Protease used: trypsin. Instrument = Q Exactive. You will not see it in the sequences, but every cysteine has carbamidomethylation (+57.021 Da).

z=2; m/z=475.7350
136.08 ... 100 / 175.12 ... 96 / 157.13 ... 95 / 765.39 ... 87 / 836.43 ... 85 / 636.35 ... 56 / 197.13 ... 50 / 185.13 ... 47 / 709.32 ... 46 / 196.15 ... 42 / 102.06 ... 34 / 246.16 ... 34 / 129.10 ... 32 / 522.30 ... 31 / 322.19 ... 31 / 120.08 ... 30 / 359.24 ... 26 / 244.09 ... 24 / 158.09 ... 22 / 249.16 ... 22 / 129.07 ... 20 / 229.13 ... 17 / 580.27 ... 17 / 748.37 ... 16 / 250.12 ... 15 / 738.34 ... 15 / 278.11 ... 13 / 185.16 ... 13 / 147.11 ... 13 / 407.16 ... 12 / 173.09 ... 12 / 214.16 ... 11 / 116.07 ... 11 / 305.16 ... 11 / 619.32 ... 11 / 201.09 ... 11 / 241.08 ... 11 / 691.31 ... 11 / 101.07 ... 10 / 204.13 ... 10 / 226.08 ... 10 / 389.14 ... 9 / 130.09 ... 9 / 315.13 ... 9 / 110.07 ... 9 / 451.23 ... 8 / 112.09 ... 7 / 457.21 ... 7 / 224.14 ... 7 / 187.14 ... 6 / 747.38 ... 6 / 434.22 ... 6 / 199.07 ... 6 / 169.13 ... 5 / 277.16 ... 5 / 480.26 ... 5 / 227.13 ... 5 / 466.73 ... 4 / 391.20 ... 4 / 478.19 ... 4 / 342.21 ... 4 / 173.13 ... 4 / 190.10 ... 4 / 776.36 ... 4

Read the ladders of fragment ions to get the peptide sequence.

The precursor is at m/z 475.7350, its charge is 2+, and its neutral mass is 949.455 Da.

y ladder, read from the C-terminal end, beginning with water plus a proton (19.018):
y1 175.12: +156.10 = R
y2 322.19: +147.07 = F
y3 451.23: +129.04 = E
y4 580.27: +129.04 = E
y5 709.32: +129.05 = E
MH+ exceeds the last y ion by 241.14, corresponding to a gap that fits L/I + Q (order open)

Putting the steps together: [241.14]EEEFR. This is not a full sequence.

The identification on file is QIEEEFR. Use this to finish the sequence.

241.14 = QI (calculated 241.143)
The peptide's calculated mass is 949.451 Da.

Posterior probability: 99%
Ions assigned:
m/z 175.12: y1
m/z 322.19: y2
m/z 451.23: y3
m/z 580.27: y4
m/z 709.32: y5
m/z 776.36: b6
m/z 158.09: y1-NH3
m/z 305.16: y2-NH3
m/z 691.31: y5-H2O
m/z 224.14: b2-H2O
m/z 101.07: a1
m/z 214.16: a2
m/z 466.73: parent-H2O^2
m/z 102.06: Imm-E
m/z 112.09: Imm-R-NH3
m/z 120.08: Imm-F
Looks chimeric with: LAENYIAR [z=2] - b2 185.13, y2 246.16, y3 359.24, y4 522.30, y5 636.35, y6 765.39, y7 836.43